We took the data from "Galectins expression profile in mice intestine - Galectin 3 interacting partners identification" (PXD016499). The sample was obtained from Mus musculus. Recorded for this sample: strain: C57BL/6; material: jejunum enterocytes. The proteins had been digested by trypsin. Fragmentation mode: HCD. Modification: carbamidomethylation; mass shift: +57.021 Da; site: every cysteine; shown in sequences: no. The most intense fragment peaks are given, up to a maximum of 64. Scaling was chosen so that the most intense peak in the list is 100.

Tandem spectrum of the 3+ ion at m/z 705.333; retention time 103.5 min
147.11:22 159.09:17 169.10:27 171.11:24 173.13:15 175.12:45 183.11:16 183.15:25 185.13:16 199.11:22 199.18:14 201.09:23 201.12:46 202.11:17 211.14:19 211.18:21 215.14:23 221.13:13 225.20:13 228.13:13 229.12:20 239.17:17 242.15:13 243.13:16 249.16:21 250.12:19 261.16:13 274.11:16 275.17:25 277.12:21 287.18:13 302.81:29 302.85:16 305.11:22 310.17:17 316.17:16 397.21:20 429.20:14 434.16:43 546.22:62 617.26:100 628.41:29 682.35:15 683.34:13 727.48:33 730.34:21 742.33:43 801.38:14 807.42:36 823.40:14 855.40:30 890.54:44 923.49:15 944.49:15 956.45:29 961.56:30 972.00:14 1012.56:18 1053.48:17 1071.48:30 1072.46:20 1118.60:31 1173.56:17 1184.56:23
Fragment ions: 147.11 [y1], 169.10 [b2], 199.11 [y3²⁺], 310.17 [y2], 316.17 [b3], 397.21 [y3], 546.22 [b5], 617.26 [b6], 730.34 [b7], 742.33 [y6], 801.38 [b8], 855.40 [y7], 956.45 [y8], 1053.48 [y9-H2O], 1071.48 [y9], 1184.56 [y10]
Potential peptides:
  [Delta:H(2)C(2)]-AAFDDAIAELDTLSEESYK | 0.90
Matched intensity: 33%; Backbone bonds with an ion: 14 of 18; Taxon: Mus musculus; Stretches of unproven order: A1-A2, S14-E16